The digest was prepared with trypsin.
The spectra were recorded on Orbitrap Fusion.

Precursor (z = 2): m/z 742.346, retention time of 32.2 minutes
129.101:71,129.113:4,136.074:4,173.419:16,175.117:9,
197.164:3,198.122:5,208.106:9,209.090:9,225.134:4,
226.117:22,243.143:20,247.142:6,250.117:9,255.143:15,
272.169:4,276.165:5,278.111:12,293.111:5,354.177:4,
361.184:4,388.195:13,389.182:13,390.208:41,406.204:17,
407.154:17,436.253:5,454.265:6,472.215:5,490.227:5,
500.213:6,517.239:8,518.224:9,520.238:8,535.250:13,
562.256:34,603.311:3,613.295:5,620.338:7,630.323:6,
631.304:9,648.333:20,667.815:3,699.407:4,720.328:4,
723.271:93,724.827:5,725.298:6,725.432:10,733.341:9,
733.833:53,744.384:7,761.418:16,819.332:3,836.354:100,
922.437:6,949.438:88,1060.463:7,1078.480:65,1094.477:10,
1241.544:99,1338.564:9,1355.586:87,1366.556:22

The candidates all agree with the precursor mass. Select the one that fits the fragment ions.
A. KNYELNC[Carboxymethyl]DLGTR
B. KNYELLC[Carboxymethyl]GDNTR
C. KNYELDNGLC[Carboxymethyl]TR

Choose B, KNYELLC[Carboxymethyl]GDNTR. Matched b and y ions: 11 for A, 18 for B and 11 for C.

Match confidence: 0.99
Explained peaks: 129.113 = imm R, 136.074 = imm Y, 175.117 = y1, 225.134 = b2-H2O, 226.117 = b2-NH3, 243.143 = b2, 250.117 = internal NY-CO, 276.165 = y2, 278.111 = internal NY, 293.111 = internal YE, 388.195 = b3-H2O, 389.182 = b3-NH3, 390.208 = y3, 406.204 = b3, 407.154 = internal NYE, 490.227 = b8++, 517.239 = b4-H2O, 518.224 = b4-NH3, 520.238 = internal NYEL, 535.250 = b4, 562.256 = y5, 620.338 = a5, 630.323 = b5-H2O, 631.304 = b5-NH3, 648.333 = b5, 723.271 = y6, 733.341 = parent-H2O++, 733.833 = parent-NH3++, 744.384 = b6-NH3, 761.418 = b6, 819.332 = y7-NH3, 836.354 = y7, 922.437 = b7, 949.438 = y8, 1060.463 = y9-H2O, 1078.480 = y9, 1094.477 = b9, 1241.544 = y10, 1338.564 = y11-NH3, 1355.586 = y11